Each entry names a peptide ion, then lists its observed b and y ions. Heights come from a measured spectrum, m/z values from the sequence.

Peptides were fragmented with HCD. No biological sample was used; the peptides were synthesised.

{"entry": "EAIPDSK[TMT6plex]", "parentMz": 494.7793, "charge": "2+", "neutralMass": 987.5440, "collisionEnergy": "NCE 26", "m_z": [201.0870,314.1711,338.1974,376.2757,394.7394,463.3078,578.3347,675.3875], "height": [31,9,100,7,12,10,5,70], "annotation": ["b2+","b3+","y4++","y1+","y5++","y2+","y3+","y4+"]}

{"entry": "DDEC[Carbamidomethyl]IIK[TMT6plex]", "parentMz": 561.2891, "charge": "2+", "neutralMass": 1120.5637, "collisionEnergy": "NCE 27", "m_z": [231.0612,360.1038,376.2757,381.7409,446.2622,489.3598,520.1344,602.4438,633.2184,746.3026,762.4745], "height": [11,16,55,8,2,100,23,31,10,1,11], "annotation": ["b2+","b3+","y1+","y4++","y5++","y2+","b4+","y3+","b5+","b6+","y4+"]}

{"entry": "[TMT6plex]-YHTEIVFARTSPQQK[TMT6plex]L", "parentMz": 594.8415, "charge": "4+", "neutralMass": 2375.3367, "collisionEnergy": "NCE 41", "m_z": [132.1019,265.6499,316.1737,380.6950,393.2336,421.7685,437.2370,489.3598,530.2924,617.4184,629.3774,631.3401,702.9117,752.4459,760.3827,808.9879,842.5297,873.5092,929.5618,1030.6094], "height": [13,67,55,100,90,11,12,55,88,24,25,13,100,88,53,37,33,25,14,17], "annotation": ["y1+","b2++","b3++","b4++","b1+","y5++","b5++","y2+","b2+","y3+","y9++","b3+","y10++","y11++","b4+","y12++","y5+","y13++","y6+","y7+"]}

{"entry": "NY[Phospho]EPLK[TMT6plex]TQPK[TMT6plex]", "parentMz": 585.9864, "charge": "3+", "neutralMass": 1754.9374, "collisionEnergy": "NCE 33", "m_z": [237.1679,301.1972,358.0799,376.2757,473.3285,487.1225,527.7622,530.3500,578.2861,584.1752,586.8920,601.3871,635.4184,642.3154,697.2593,699.9397,702.4348,821.4545,1054.5172], "height": [4,1,37,16,100,33,10,30,4,2,1,4,72,5,2,22,11,4,2], "annotation": ["y2++","y3++","b2+","y1+","y2+","b3+","b6++","y5++","b7++","b4+","y6++","y3+","y7++","b8++","b5+","y8++","y4+","y9++","b6+"]}

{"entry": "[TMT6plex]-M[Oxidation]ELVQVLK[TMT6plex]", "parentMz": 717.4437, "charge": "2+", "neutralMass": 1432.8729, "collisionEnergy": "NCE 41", "m_z": [376.2757,377.2056,489.3598,506.2482,529.3445,588.4282,619.3323,716.4868,718.4007,815.5552,846.4592,928.6393,945.5276,1057.6819], "height": [100,9,79,19,1,46,14,49,9,31,10,16,3,15], "annotation": ["y1+","b1+","y2+","b2+","y7++","y3+","b3+","y4+","b4+","y5+","b5+","y6+","b6+","y7+"]}

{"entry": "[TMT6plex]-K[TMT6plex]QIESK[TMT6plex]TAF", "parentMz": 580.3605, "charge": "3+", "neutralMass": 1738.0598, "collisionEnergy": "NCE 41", "m_z": [166.0863,237.1234,294.2177,358.2470,414.7890,479.3103,522.8263,587.4281,695.4290,701.4553,715.4867,782.4610,828.5707,911.5035,957.6133,1024.5876,1044.6454,1152.6462], "height": [73,18,45,100,34,82,49,44,50,14,34,99,19,83,46,32,25,31], "annotation": ["y1+","y2+","b1++","b2++","b3++","b4++","b5++","b1+","y4+","b6++","b2+","y5+","b3+","y6+","b4+","y7+","b5+","y8+"]}

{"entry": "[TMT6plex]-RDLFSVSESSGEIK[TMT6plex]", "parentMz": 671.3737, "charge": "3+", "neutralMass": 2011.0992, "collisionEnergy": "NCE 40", "m_z": [251.1528,307.6948,376.2757,381.2290,386.2713,424.7450,425.2476,489.3598,501.2982,517.7952,582.3165,582.8191,614.3823,618.4024,625.8326,626.3351,675.4238,761.4507,762.4559,848.4828,849.4879,947.5512,978.5305,1034.5833,1065.5625], "height": [19,3,100,9,9,27,12,42,8,14,17,11,4,11,9,6,27,6,24,14,28,9,8,4,9], "annotation": ["b2++","b3++","y1+","b4++","b1+","b5++","y6++","y2+","b2+","b7++","b8++","y9++","b3+","y3+","b9++","y10++","y4+","b4+","y5+","b5+","y6+","b6+","y7+","b7+","y8+"]}

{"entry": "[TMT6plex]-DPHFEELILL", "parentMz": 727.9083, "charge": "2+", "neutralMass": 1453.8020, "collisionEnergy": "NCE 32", "m_z": [245.1860,345.1971,428.2136,492.7349,549.2769,579.3088,605.8189,726.3773,855.4199,984.4624,1097.5465,1210.6306], "height": [4,20,12,100,69,5,7,2,1,2,3,1], "annotation": ["y2+","b1+","b5++","b6++","b7++","b3+","b8++","b4+","b5+","b6+","b7+","b8+"]}

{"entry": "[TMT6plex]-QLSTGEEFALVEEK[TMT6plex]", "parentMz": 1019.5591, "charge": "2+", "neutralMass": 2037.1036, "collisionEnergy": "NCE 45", "m_z": [358.2288,376.2757,471.3128,505.3183,558.3448,634.3609,659.3926,716.4140,733.4293,845.4566,917.5505,974.4992,1064.6189,1121.5676,1192.6047,1305.6888], "height": [100,29,31,16,24,11,8,11,9,22,3,28,1,13,7,2], "annotation": ["b1+","y1+","b2+","y2+","b3+","y3+","b4+","b5+","y4+","b6+","y6+","b7+","y7+","b8+","b9+","b10+"]}

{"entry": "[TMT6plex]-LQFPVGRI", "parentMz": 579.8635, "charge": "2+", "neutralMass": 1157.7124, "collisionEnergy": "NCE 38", "m_z": [132.1019,271.1765,343.2543,345.2245,471.3128,514.3162,541.3456,618.3813,688.4141,715.4340,814.5024,816.4727,871.5239], "height": [6,22,46,3,73,29,32,100,21,4,21,45,16], "annotation": ["y1+","y5++","b1+","y3+","b2+","b7++","y5+","b3+","y6+","b4+","b5+","y7+","b6+"]}

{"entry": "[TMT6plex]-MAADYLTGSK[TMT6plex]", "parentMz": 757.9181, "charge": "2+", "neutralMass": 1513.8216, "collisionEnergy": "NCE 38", "m_z": [361.2107,376.2757,432.2478,463.3078,503.2849,520.3292,618.3119,621.3769,734.4610,781.3752,894.4592,897.5243,995.5070,1012.5513,1052.5284,1083.5884,1139.5604,1154.6255], "height": [49,26,37,14,20,40,100,44,22,33,21,36,11,9,5,9,3,13], "annotation": ["b1+","y1+","b2+","y2+","b3+","y3+","b4+","y4+","y5+","b5+","b6+","y6+","b7+","y7+","b8+","y8+","b9+","y9+"]}

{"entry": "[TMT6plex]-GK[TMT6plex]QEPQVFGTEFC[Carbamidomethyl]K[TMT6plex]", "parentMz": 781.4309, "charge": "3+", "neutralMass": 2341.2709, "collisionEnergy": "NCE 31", "m_z": [268.6568,287.1917,322.7284,342.1910,376.2757,386.7577,451.2790,499.8054,536.3064,559.2811,563.8347,608.8153,613.3689,644.4496,683.3748,686.9031,715.4138,721.3710,765.9377,772.5081,812.4174,830.4590,901.5507,903.9932,913.4651,970.4865,984.0085,1117.5549,1126.6621,1216.6234,1225.7305,1344.6819,1372.7990,1429.8203,1441.7347,1659.9106], "height": [2,1,3,3,18,7,74,11,27,5,95,1,100,2,36,60,29,9,20,3,22,30,23,9,17,63,4,57,7,16,9,2,3,2,19,1], "annotation": ["y2++","b1+","b2++","y3++","y1+","b3++","b4++","b5++","y2+","y7++","b6++","y8++","b7++","b2+","y3+","b8++","b9++","y10++","b10++","b3+","y4+","b11++","b4+","b12++","y5+","y6+","b13++","y7+","b6+","y8+","b7+","y9+","b8+","b9+","y10+","b11+"]}